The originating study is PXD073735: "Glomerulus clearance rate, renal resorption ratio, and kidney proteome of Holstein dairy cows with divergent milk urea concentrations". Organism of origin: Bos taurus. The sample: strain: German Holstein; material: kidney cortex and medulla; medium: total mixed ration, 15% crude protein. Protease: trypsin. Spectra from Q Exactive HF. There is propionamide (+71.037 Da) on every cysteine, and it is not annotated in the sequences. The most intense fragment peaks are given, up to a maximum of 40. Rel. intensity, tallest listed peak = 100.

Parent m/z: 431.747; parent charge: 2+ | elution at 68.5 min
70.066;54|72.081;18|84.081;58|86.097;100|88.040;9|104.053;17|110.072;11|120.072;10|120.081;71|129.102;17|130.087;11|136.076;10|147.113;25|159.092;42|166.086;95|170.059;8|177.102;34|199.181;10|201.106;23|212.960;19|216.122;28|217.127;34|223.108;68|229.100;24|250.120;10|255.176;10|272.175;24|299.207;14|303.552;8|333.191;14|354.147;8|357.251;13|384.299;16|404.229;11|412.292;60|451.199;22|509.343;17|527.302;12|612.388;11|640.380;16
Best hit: KGLIPMGF
Confidence in the match: 0.98
Modified residues: none; Formula: C41H67N9O9S; Monoisotopic mass: 861.4782 Da; Intensity explained: 64%; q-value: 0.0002; Protein: Epiplakin 1 (EPPK1, A0A3Q1LMV9); Observed mass: 861.479 Da; Termini: one end was not made by the enzyme
Matched peaks:
* 166.086 = y1
* 223.108 = y2
* 354.147 = y3
* 451.199 = y4
* 299.207 = b3
* 412.292 = b4
* 509.343 = b5
* 255.176 = b5++
* 640.380 = b6
* 384.299 = a4
* 612.388 = a6
* 201.106 = int PM-CO
* 229.100 = int PM
* 70.066 = immonium P
* 84.081 = immonium K-NH3
* 86.097 = immonium L/I
* 104.053 = immonium M
* 120.081 = immonium F